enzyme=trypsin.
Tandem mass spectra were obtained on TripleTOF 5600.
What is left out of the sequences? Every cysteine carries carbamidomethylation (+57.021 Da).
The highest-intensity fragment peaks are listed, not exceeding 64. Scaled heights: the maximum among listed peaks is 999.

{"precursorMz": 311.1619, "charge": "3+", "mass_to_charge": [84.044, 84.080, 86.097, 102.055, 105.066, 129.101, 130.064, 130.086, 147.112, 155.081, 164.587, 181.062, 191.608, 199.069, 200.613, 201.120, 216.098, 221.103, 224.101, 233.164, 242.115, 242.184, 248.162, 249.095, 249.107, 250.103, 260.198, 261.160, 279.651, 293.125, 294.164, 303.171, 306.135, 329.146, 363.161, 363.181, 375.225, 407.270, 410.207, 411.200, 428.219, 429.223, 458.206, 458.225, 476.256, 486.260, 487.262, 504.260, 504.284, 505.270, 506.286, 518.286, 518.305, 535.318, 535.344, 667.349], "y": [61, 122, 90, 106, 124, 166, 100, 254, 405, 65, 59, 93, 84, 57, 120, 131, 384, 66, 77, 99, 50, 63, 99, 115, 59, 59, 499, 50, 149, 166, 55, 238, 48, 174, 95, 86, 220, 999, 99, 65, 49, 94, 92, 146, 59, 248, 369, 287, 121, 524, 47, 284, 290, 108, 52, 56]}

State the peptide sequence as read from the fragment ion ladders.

The precursor m/z of 311.1619 at charge 3+ translates to a neutral mass of 930.464 Da.

With water plus a proton (19.018) as the starting point, the y ladder from the C-terminus reads:
y1 147.112: +128.094 = K
y2 260.198: +113.086 = L/I
y3 375.225: +115.027 = D
y4 504.260: +129.035 = E
Remainder from the last y ion to MH+: 427.21 = a stretch that the mass alone does not identify

b ions: N-terminus first, starting mass one proton (1.007):
b2 155.081: +154.074 = a gap (could be G + P, in either order)
b3 242.115: +87.034 = S
b4 329.146: +87.031 = S
b5 428.219: +99.073 = V

Combined: <154.074>SSVEDLK. These steps give only the mass of each gap. I and L are not distinguished.

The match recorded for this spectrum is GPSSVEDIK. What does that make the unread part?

154.074: GP, 154.074 by calculation
Total: 930.466 Da calculated, 930.464 Da from the precursor.

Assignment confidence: very high
Assignments: y2 260.20, y1 147.11, y4 504.26, y1-NH3 130.09, y4-H2O 486.26, y3 375.23, b4 329.15, immonium K-NH3 84.08, immonium E 102.06, b5-H2O 410.21, y8-NH3++ 429.22, immonium L/I 86.10, b3-H2O 224.10, b2 155.08, immonium E-H2O 84.04, b3 242.12, b5 428.22